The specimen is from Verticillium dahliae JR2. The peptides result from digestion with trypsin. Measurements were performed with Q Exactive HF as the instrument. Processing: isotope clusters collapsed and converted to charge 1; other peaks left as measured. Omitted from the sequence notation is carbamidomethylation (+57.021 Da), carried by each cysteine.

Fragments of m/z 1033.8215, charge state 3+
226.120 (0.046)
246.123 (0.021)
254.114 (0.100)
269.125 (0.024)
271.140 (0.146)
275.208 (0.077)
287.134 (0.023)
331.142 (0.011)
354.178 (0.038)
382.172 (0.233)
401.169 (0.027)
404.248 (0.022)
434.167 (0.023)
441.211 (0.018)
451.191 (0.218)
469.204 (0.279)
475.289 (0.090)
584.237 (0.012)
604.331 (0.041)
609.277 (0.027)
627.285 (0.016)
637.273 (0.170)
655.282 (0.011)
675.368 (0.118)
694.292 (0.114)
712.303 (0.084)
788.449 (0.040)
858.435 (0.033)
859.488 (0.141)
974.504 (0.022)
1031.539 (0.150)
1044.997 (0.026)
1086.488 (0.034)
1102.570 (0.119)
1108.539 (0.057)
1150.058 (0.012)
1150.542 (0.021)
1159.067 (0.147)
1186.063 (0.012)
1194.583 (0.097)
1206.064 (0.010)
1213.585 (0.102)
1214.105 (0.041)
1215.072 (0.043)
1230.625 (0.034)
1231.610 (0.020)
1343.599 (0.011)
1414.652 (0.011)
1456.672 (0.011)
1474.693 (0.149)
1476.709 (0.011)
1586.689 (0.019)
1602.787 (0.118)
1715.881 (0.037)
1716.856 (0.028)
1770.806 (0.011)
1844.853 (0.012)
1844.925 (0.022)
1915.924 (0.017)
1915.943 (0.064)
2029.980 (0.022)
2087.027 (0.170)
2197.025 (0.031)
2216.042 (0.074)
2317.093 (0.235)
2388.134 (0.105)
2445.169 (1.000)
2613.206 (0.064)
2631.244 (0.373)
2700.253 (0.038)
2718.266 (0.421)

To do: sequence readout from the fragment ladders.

The precursor's neutral mass is 3098.443 Da, given m/z 1033.8215 and charge 3+.

Beginning at water plus a proton (19.018), read the y ions from the C-terminus:
y2 275.208: +256.190 = maybe K + K
y3 404.248: +129.040 = E
y4 475.289: +71.041 = A
y5 604.331: +129.042 = E
y6 675.368: +71.037 = A
y7 788.449: +113.081 = L/I
y8 859.488: +71.039 = A
y9 974.504: +115.016 = D
y10 1031.539: +57.035 = G
y11 1102.570: +71.031 = A
y12 1230.625: +128.055 = Q
y14 1474.693: +244.068 = maybe D + E; order not shown
y15 1602.787: +128.094 = K
y16 1715.881: +113.094 = L/I
y17 1844.925: +129.044 = E
y18 1915.943: +71.018 = A
y19 2029.980: +114.037 = N
y 2216.042: +186.062 = maybe W, or A + D, or E + G; order not shown
y 2317.093: +101.051 = T
y 2388.134: +71.041 = A
y 2445.169: +57.035 = G
y 2631.244: +186.075 = W
y 2718.266: +87.022 = S
From: last y ion; to: whole peptide (MH+); difference: 381.18 = an unread stretch

We read the b series from the N-terminus, starting from a proton (1.007):
b 254.114: +253.107 = an unread stretch
b 382.172: +128.058 = Q
b 469.204: +87.032 = S
b 655.282: +186.078 = W
b 712.303: +57.021 = G

What the steps support is [253.107]QSWGAT[186.062]NAELK[244.068]QAGDALAEAE[256.190]; they leave the rest open. L stands for leucine or isoleucine, which have the same mass.

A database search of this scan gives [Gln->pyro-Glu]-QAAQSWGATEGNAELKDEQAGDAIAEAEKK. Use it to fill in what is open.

253.107 = [Gln->pyro-Glu]-QAA (calculated 253.106)
186.062 = EG (calculated 186.064)
244.068 = DE (calculated 244.070)
256.190 = KK (calculated 256.190)
The peptide's calculated mass is 3098.443 Da.

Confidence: confident
Peak assignments:
y24	2445.169
y26	2718.266
y25	2631.244
b5	469.204
y22	2317.093
b4	382.172
b5-H2O	451.191
y20	2087.027
b6-H2O	637.273
y10	1031.539
y14	1474.693
y22++	1159.067
int(AAQ)	271.140
y8	859.488
y11	1102.570
y15	1602.787
y6	675.368
b7-H2O	694.292
y23	2388.134
y12-NH3	1213.585
b3	254.114
y23++	1194.583
y4	475.289
b7	712.303
y2	275.208
y21	2216.042
y18	1915.943
y25-H2O	2613.206
y21++	1108.539
a3	226.120
y5	604.331
y24-H2O++	1214.105
y7	788.449
y26-H2O	2700.253
a4	354.178
y16	1715.881
y12	1230.625
y16++	858.435
int(AEAE)	401.169
int(AQS-H2O)	269.125
int(AQS)	287.134
y19	2029.980
y3	404.248
y17	1844.925
y9	974.504
y22-NH3++	1150.542
a5	441.211
a6	627.285
y23-NH3++	1186.063
y22-H2O++	1150.058
y14-H2O	1456.672
b6	655.282
y27-H2O++	1414.652
int(SWG)	331.142